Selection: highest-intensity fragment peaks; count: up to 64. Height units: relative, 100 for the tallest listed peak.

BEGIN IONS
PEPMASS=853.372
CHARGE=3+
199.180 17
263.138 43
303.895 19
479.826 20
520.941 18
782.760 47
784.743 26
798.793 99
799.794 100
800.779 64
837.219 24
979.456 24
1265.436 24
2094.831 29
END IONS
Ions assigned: 263.138 is b2
ID: VYDPKNEEDDM[Oxidation]VEM[Oxidation]EEERLR (60%)
Observed mass: 2557.094 Da

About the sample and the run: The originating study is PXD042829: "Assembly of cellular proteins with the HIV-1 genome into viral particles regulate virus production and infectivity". The sample comes from Homo sapiens. The sample: strain: SupT1; material: Flag immunoprecipitate from cell lysate. Digested with trypsin. What were the spectra measured on? Q Exactive. Processing: isotope clusters collapsed and converted to charge 1; other peaks left as measured.